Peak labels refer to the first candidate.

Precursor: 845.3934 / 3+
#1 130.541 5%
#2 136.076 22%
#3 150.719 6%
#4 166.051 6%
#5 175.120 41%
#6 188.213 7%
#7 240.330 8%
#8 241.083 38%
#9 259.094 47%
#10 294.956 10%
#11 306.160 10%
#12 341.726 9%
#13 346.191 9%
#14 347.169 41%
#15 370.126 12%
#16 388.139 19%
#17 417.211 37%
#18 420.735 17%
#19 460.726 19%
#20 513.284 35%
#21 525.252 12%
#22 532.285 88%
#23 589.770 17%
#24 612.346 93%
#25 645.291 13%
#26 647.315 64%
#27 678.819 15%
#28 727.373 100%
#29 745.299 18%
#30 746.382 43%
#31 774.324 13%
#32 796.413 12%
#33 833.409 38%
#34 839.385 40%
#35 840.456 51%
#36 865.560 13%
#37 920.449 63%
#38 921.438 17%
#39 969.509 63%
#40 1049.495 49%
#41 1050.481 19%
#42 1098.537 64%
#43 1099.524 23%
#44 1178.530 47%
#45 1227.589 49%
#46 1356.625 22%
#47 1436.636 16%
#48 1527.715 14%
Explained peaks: 175.12 y1, 347.17 y3, 532.29 y5, 647.32 y6, 746.38 y7, 833.41 y8, 417.21 y8(2+), 920.45 y9, 460.73 y9(2+), 1049.50 y10, 525.25 y10(2+), 1178.53 y11, 589.77 y11(2+), 1436.64 y13, 513.28 b5, 612.35 b6, 727.37 b7, 840.46 b8, 420.74 b8(2+), 969.51 b9, 1098.54 b10, 1227.59 b11, 1356.63 b12, 678.82 b12(2+), 645.29 y12-H2O(2+), 774.32 y14-H2O(2+), 839.39 prec-H2O(3+), 241.08 int EE-H2O, 259.09 int EE, 370.13 int EEE-H2O, 388.14 int EEE
Possible identities: {"RTSPAVDLEEEEEESSVDGKGDR": "high, 99%"}
Mods: none
Monoisotopic mass: 2533.1416 Da
Intensity explained: 86%
Bond coverage: 16 of 22
Neutral mass: 2533.158 Da

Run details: The sample analysed here came from Homo sapiens. The peptide ions were fragmented by HCD.